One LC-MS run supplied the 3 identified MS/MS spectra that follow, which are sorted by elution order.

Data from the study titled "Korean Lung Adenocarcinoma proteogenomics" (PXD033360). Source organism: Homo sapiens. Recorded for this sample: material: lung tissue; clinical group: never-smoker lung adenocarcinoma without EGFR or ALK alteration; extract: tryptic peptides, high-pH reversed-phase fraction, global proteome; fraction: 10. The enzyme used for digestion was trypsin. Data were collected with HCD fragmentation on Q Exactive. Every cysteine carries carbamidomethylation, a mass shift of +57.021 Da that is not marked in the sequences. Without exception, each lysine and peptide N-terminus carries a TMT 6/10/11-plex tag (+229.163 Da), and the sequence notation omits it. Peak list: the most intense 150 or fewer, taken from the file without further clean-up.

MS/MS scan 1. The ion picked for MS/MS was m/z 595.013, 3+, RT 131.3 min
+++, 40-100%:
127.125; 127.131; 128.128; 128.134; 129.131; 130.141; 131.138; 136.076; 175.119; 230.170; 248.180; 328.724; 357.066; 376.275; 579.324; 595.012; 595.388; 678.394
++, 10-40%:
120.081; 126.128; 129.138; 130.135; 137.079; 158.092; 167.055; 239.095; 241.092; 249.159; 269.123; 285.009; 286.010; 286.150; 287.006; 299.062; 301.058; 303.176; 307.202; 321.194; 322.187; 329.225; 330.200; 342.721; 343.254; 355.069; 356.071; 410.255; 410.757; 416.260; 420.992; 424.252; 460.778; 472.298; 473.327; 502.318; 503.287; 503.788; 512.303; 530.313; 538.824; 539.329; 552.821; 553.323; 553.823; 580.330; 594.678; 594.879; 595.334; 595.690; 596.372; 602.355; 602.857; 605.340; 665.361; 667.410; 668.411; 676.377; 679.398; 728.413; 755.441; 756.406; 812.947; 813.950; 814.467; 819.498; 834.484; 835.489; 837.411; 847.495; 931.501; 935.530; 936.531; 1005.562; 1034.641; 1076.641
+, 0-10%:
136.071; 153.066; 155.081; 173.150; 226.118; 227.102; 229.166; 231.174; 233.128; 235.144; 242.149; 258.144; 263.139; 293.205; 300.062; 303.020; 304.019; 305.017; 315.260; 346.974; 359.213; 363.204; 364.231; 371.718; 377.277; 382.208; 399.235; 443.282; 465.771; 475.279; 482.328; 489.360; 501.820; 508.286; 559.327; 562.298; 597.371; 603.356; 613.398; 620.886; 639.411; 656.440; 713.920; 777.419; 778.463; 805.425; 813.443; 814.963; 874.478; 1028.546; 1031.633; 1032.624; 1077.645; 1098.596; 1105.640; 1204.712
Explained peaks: 175.12 is y1+ +R | 303.18 is y2+ +Q | 416.26 is y3+ +L | 579.32 is y4+ +Y | 678.39 is y5+ +V | 834.48 is y7+ +GV | 935.53 is y8+ +T | 1098.60 is y9+ +Y | 613.40 is b3+ +RLN | 307.20 is b3++ | 342.72 is b4++ +A | 847.50 is b5+ +Y | 424.25 is b5++ | 1005.56 is b7+ +TG | 503.29 is b7++ | 552.82 is b8++ +V | 602.36 is b9++ +V | 158.09 is y1-NH3+ | 286.15 is y2-NH3+ | 399.24 is y3-NH3+ | 562.30 is y4-NH3+ | 482.33 is b2-NH3+ | 667.41 is b4-NH3+ | 465.77 is b6-H2O++ | 819.50 is a5+ | 594.68 is precursor+++ | 258.14 is int(TGV) | 136.08 is immonium Y | 230.17 is whole tag | 126.13 is reporter | 127.13 is reporter | 127.13 is reporter | 128.13 is reporter | 128.13 is reporter | 129.13 is reporter | 129.14 is reporter | 130.14 is reporter | 130.14 is reporter | 131.14 is reporter | 137.08 is immonium Y isotope | 231.17 is whole tag isotope | 503.79 is b7++ isotope | 553.32 is b8++ isotope | 553.82 is b8++ 2nd isotope | 580.33 is y4+ isotope | 595.01 is precursor+++ isotope | 602.86 is b9++ isotope | 603.36 is b9++ 2nd isotope | 668.41 is b4-NH3+ isotope | 679.40 is y5+ isotope | 835.49 is y7+ isotope | 936.53 is y8+ isotope
Rank 1: RLNAYTGVVYLQR with an M+1 precursor, probability 98%

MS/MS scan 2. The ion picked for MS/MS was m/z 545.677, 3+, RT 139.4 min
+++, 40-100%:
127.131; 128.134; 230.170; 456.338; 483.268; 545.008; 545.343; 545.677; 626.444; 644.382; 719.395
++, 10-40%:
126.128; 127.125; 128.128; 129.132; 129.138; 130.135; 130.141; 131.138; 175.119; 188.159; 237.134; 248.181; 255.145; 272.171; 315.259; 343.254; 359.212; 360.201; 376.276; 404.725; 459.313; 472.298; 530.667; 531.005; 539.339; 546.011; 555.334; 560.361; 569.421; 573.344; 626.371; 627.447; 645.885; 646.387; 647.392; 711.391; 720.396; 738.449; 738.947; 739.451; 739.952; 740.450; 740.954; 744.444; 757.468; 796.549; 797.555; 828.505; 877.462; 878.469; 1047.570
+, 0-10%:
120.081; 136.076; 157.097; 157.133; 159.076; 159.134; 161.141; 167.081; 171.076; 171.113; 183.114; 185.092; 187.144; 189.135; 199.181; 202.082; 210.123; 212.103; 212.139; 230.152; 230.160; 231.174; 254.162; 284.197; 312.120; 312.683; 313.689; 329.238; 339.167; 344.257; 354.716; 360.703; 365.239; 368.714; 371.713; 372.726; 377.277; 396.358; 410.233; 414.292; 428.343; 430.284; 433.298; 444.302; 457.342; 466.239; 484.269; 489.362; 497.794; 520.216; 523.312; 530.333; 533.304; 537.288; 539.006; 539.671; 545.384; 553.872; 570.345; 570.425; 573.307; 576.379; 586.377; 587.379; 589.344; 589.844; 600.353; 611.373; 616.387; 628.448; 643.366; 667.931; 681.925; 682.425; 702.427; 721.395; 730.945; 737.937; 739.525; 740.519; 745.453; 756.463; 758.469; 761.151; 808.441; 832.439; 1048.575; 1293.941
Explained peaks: 175.12 is y1+ +R | 272.17 is y2+ +P | 483.27 is y4+ +PN | 368.71 is y6++ +PR | 589.34 is y11++ | 645.89 is y12++ +L | 343.25 is b1+ +I | 456.34 is b2+ +L | 569.42 is b3+ +L | 626.44 is b4+ +G | 739.53 is b5+ +L | 796.55 is b6+ +G | 254.16 is y2-H2O+ | 255.15 is y2-NH3+ | 466.24 is y4-NH3+ | 719.40 is y6-NH3+ | 360.20 is y6-NH3++ | 410.23 is y7-H2O++ | 877.46 is y8-NH3+ | 1047.57 is y10-NH3+ | 315.26 is a1+ | 428.34 is a2+ | 539.01 is precursor-H2O+++ | 545.01 is precursor+++ | 284.20 is int(LLG) | 230.17 is whole tag | 126.13 is reporter | 127.13 is reporter | 127.13 is reporter | 128.13 is reporter | 128.13 is reporter | 129.13 is reporter | 129.14 is reporter | 130.14 is reporter | 130.14 is reporter | 131.14 is reporter | 231.17 is whole tag isotope | 344.26 is b1+ isotope | 360.70 is y6-NH3++ isotope | 457.34 is b2+ isotope | 484.27 is y4+ isotope | 539.34 is precursor-H2O+++ isotope | 539.67 is precursor-H2O+++ 2nd isotope | 545.34 is precursor+++ isotope | 545.68 is precursor+++ 2nd isotope | 546.01 is precursor+++ 3rd isotope | 570.43 is b3+ isotope | 589.84 is y11++ isotope | 627.45 is b4+ isotope | 628.45 is b4+ 2nd isotope | 646.39 is y12++ isotope | 720.40 is y6-NH3+ isotope | 721.40 is y6-NH3+ 2nd isotope | 797.56 is b6+ isotope | 878.47 is y8-NH3+ isotope | 1048.58 is y10-NH3+ isotope
Rank 1: ILLGLGTPRPNPR with an M+2 precursor, probability 99%

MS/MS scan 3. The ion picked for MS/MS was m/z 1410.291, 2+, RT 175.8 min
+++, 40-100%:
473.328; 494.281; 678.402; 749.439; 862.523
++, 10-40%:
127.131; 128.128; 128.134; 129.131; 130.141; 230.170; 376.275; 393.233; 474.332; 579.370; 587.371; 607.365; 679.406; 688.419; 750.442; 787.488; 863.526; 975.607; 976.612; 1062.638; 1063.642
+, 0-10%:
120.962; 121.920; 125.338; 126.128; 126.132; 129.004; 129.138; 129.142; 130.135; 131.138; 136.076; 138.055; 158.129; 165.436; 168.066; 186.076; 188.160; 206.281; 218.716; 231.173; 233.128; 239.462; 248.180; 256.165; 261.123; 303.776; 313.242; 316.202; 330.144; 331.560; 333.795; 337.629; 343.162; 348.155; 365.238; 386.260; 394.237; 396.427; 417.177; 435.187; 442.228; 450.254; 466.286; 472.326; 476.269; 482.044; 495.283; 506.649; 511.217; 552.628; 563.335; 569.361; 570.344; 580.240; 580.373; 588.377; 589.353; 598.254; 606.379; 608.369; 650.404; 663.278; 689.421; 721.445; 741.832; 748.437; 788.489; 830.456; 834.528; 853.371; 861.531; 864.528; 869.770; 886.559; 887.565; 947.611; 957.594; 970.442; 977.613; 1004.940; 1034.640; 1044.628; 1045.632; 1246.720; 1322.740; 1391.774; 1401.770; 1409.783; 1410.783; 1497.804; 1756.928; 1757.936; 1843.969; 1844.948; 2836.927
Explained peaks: 376.28 is y1+ +K | 473.33 is y2+ +P | 587.37 is y3+ +N | 688.42 is y4+ +T | 787.49 is y5+ +V | 886.56 is y6+ +V | 957.59 is y7+ +A | 1246.72 is y10+ +STT | 1756.93 is y14+ | 1843.97 is y15+ +S | 393.23 is b1+ +Y | 494.28 is b2+ +T | 607.37 is b3+ +I | 678.40 is b4+ +A | 749.44 is b5+ +A | 862.52 is b6+ +L | 975.61 is b7+ +L | 1062.64 is b8+ +S | 569.36 is y3-H2O+ | 570.34 is y3-NH3+ | 476.27 is b2-H2O+ | 589.35 is b3-H2O+ | 1044.63 is b8-H2O+ | 1391.77 is b11-H2O+ | 365.24 is a1+ | 466.29 is a2+ | 579.37 is a3+ | 650.40 is a4+ | 721.45 is a5+ | 834.53 is a6+ | 947.61 is a7+ | 1034.64 is a8+ | 1409.78 is precursor++ | 233.13 is int(PY-CO) | 256.17 is int(IAA) | 261.12 is int(PY) | 330.14 is int(SPY-H2O) | 348.16 is int(SPY) | 435.19 is int(SPYS) | 511.22 is int(PYSY) | 598.25 is int(PYSYS) | 136.08 is immonium Y | 230.17 is whole tag | 126.13 is reporter | 126.13 is reporter | 127.13 is reporter | 128.13 is reporter | 128.13 is reporter | 129.13 is reporter | 129.14 is reporter | 129.14 is reporter | 130.14 is reporter | 130.14 is reporter | 131.14 is reporter | 231.17 is whole tag isotope | 394.24 is b1+ isotope | 474.33 is y2+ isotope | 495.28 is b2+ isotope | 580.37 is a3+ isotope | 588.38 is y3+ isotope | 608.37 is b3+ isotope | 679.41 is b4+ isotope | 689.42 is y4+ isotope | 750.44 is b5+ isotope | 788.49 is y5+ isotope | 863.53 is b6+ isotope | 864.53 is b6+ 2nd isotope | 887.57 is y6+ isotope | 976.61 is b7+ isotope | 977.61 is b7+ 2nd isotope | 1045.63 is b8-H2O+ isotope | 1063.64 is b8+ isotope | 1757.94 is y14+ isotope
Rank 1: YTIAALLSPYSYSTTAVVTNPK with an M+1 precursor, probability 99%